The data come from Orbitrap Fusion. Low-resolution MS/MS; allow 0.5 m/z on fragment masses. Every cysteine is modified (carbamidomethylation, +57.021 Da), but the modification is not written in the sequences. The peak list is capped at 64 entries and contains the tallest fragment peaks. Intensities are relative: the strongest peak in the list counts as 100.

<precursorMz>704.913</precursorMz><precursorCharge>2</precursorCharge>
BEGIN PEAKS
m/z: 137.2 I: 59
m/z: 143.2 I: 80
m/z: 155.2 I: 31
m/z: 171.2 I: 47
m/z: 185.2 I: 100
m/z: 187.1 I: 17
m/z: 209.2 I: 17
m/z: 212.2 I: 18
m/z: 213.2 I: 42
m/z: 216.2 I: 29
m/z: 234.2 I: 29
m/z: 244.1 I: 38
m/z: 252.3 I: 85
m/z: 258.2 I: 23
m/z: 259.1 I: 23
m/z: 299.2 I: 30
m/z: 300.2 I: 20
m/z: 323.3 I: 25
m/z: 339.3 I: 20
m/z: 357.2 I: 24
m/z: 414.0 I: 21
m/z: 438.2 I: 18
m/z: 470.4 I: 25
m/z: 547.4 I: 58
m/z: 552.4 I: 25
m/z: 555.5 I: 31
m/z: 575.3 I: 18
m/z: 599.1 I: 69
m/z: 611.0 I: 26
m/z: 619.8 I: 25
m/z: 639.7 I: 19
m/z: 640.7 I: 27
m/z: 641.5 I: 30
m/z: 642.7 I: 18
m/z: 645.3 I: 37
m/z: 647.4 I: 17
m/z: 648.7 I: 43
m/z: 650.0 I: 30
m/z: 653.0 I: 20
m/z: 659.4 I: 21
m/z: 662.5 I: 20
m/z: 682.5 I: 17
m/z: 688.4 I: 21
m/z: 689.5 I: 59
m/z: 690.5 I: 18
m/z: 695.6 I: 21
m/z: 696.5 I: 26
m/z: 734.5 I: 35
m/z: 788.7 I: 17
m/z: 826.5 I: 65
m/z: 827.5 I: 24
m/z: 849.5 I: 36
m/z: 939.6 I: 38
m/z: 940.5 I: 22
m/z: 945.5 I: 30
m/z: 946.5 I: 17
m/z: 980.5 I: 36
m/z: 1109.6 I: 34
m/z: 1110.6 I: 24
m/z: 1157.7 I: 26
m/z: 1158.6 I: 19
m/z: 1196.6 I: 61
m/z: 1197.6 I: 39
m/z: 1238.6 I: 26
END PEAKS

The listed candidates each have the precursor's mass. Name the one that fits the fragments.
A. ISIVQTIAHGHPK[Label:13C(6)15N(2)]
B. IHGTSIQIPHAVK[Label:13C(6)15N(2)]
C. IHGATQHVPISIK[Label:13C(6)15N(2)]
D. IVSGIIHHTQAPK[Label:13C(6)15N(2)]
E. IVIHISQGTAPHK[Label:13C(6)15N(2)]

D

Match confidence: 99%
Peak labels: 137.2 -> y1-18, 155.2 -> y1, 185.2 -> a2, 213.2 -> b2, 234.2 -> y2-18, 252.3 -> y2, 300.2 -> b3, 323.3 -> y3, 339.3 -> b4-18, 357.2 -> b4, 414.0 -> y7^2+, 470.4 -> b5, 552.4 -> y5, 555.5 -> y10^2+, 599.1 -> y11^2+, 648.7 -> y12^2+, 689.5 -> y6, 690.5 -> y6 M+1, 826.5 -> y7, 827.5 -> y7 M+1, 939.6 -> y8, 940.5 -> y8 M+1, 1109.6 -> y10, 1110.6 -> y10 M+1, 1157.7 -> b11, 1158.6 -> b11 M+1, 1196.6 -> y11, 1197.6 -> y11 M+1